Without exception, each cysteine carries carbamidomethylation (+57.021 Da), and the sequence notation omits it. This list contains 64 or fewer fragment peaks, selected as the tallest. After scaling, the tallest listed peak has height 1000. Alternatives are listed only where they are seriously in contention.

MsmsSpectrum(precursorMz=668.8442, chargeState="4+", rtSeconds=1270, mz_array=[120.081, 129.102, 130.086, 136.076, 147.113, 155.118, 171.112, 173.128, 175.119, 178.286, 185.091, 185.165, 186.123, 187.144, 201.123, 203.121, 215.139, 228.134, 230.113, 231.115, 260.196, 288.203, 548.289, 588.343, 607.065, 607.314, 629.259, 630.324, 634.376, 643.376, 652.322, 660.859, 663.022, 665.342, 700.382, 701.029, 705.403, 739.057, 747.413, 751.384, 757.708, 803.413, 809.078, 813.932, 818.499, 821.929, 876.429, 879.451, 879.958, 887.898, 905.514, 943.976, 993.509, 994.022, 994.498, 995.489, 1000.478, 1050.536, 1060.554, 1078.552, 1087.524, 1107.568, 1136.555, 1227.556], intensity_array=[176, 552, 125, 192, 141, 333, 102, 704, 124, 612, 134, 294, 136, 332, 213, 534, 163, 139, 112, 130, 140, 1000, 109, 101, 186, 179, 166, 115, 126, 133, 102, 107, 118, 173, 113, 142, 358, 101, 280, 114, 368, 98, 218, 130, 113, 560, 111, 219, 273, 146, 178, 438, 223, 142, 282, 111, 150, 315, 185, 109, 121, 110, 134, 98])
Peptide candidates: {"VMQTLNVEMNNNRIEANLKGDIR": 0.90}
Modified residues: none | Formula: C110H190N36O37S2 | Precursor mass error: -2.1 ppm | Share of listed intensity explained: 25% | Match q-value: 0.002 | Taxon: Mus musculus | Precursor neutral mass: 2671.348 Da | Residues the ladder does not order: V1-M2, Q3-L5, N10-L18, K19-D21
Fragment annotation: y_1 = 175.119; a_2 = 203.121; b_2 = 231.115; y_2 = 288.203; y_5 = 588.343; y_14++ = 813.932; y_15++ = 879.451; y_15++ isotope = 879.958; y_16++ = 943.976; y_17++ = 993.509; y_18++ = 1050.536

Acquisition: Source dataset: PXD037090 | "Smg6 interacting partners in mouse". Source species: Mus musculus. Recorded for this sample: material: chromatoid body from testis; genotype: control (Smg6 floxed, Ngn3-Cre negative); extract: DDX4 immunoprecipitation (chromatoid body isolation). enzyme=trypsin. The peptide ions were fragmented by HCD; the mass spectrometer was LTQ Orbitrap Elite.